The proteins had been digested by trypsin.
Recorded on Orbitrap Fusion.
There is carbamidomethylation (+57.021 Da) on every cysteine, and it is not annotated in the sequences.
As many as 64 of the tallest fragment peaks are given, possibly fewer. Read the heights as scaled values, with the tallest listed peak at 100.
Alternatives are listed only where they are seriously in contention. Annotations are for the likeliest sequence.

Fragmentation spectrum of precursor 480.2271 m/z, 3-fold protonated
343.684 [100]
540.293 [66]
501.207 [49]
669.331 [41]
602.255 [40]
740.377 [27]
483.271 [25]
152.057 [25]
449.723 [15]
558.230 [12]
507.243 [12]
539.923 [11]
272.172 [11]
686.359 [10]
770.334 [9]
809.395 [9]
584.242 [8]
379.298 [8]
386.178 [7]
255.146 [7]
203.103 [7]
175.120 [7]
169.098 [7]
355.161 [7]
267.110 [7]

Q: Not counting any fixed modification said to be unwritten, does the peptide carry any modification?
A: No, nothing to report.

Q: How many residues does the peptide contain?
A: 14 residues long.

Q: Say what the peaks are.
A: 169.098: int PA; 175.120: y1; 255.146: y2-NH3; 272.172: y2; 355.161: int PAEG; 386.178: b4; 483.271: y4; 501.207: b5; 540.293: y5; 584.242: b6-H2O; 602.255: b6; 669.331: y6; 740.377: y7; 770.334: b8

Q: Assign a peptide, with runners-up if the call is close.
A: RGGDDTPAEGPNPR
Est. probability: 0.99

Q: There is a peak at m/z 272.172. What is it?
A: At m/z 272.172: y2, corresponding to the last 2 residues (PR), charge 1+.

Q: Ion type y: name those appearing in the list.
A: y1, y2, y4, y5, y6 and y7.

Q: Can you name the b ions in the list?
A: b4, b5, b6 and b8.

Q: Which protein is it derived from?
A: Twin-arginine translocation pathway signal sequence domain protein (SPO1860, Q5LSA8, Ruegeria pomeroyi), residues 452 to 465.